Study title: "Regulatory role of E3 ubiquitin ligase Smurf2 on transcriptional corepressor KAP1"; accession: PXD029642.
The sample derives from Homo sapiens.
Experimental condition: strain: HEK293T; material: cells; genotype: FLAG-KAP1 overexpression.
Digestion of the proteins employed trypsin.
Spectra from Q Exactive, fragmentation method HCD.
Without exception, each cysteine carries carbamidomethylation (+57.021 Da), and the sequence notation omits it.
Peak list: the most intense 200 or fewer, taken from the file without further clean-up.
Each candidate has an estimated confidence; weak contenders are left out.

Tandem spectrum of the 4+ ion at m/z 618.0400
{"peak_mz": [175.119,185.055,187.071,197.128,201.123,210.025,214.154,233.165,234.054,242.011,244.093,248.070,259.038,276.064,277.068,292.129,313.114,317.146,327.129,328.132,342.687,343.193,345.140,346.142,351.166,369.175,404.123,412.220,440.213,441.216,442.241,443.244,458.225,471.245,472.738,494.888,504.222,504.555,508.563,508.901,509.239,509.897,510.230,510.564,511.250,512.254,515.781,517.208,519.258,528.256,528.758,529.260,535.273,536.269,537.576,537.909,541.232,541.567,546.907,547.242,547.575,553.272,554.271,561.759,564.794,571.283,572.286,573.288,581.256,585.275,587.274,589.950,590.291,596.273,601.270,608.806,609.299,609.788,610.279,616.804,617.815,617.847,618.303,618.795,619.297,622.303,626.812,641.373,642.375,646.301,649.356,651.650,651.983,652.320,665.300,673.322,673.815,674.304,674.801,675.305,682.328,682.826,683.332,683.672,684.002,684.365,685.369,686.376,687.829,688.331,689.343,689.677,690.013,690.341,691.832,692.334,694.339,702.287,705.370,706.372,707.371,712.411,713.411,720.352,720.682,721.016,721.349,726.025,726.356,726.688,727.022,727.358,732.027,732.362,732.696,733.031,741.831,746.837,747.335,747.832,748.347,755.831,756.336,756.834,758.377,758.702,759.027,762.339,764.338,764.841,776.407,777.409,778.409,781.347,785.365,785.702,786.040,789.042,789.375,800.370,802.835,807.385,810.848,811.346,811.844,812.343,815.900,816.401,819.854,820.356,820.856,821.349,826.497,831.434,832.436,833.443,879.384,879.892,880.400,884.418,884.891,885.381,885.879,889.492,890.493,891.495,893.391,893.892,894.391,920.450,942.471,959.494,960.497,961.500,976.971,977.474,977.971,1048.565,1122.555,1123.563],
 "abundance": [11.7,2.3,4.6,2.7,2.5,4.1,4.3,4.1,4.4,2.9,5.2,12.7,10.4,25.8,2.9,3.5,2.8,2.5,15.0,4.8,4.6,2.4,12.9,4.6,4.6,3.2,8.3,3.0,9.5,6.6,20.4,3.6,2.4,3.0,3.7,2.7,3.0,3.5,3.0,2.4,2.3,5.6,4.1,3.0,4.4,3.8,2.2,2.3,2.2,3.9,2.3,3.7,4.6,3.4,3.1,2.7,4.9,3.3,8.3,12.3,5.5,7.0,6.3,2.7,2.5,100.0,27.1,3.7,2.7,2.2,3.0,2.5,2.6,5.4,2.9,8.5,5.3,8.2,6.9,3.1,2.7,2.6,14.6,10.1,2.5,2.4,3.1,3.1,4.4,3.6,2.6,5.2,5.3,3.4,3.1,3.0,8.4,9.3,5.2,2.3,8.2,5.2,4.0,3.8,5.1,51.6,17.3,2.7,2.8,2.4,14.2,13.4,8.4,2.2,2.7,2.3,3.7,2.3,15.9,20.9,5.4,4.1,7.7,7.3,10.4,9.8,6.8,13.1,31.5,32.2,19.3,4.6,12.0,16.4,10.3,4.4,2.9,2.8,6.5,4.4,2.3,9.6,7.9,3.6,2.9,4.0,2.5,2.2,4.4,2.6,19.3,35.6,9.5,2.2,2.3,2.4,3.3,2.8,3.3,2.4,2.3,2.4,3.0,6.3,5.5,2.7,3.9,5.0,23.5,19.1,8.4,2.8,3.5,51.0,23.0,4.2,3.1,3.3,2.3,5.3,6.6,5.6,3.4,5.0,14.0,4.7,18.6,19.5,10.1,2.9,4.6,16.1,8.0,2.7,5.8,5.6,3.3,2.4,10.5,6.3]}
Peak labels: 175.119 y1 +R; 442.241 y4 +D[Dehydrated]AV; 571.283 y5 +E; 684.365 y6 +L; 342.687 y6^2; 831.434 y7 +F; 959.494 y8 +Q; 1122.555 y9 +Y; 694.339 y11^2 +HQ; 815.900 y13^2 +KD; 589.950 y14^3 +H; 976.971 y16^2 +NA; 651.650 y16^3; 689.343 y17^3 +L; 732.027 y18^3 +Q; 276.064 b2 +DC; 404.123 b3 +Q; 517.208 b4 +L; 702.287 b6 +NA; 755.831 b12^2; 504.222 b12^3; 819.854 b13^2 +Q; 546.907 b13^3; 893.391 b14^2 +F; 553.272 y5-H2O; 942.471 y8-NH3; 471.245 y8-H2O^2; 807.385 y13-NH3^2; 810.848 b13-H2O^2; 811.346 b13-NH3^2; 248.070 a2; 292.129 internal-QY; 277.068 b2 isotope; 443.244 y4 isotope; 504.555 b12^3 isotope; 547.242 b13^3 isotope; 547.575 b13^3 2nd isotope; 572.286 y5 isotope; 573.288 y5 2nd isotope; 651.983 y16^3 isotope; 652.320 y16^3 2nd isotope; 685.369 y6 isotope; 686.376 y6 2nd isotope; 689.677 y17^3 isotope; 690.013 y17^3 2nd isotope; 690.341 y17^3 3rd isotope; 732.362 y18^3 isotope; 732.696 y18^3 2nd isotope; 733.031 y18^3 3rd isotope; 756.336 b12^2 isotope; 756.834 b12^2 2nd isotope; 811.844 b13-NH3^2 isotope; 812.343 b13-NH3^2 2nd isotope; 816.401 y13^2 isotope; 820.356 b13^2 isotope; 820.856 b13^2 2nd isotope; 832.436 y7 isotope; 833.443 y7 2nd isotope; 893.892 b14^2 isotope; 894.391 b14^2 2nd isotope; 960.497 y8 isotope; 961.500 y8 2nd isotope; 977.474 y16^2 isotope; 977.971 y16^2 2nd isotope; 1123.563 y9 isotope
Interpretation: DCQLNAHKDHQYQFLED[Dehydrated]AVR (confidence 85%); alternatively another sequence or form (confidence 15%)
PTMs: dehydration on D17
Molecular formula: C106H157N33O34S
Precursor error: +0.7 ppm
Backbone bonds with an ion: 13 of 19
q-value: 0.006
Protein match: Transcription intermediary factor 1-beta (TRIM28, Q13263)
Protein's organism: Homo sapiens
Observed mass: 2468.131 Da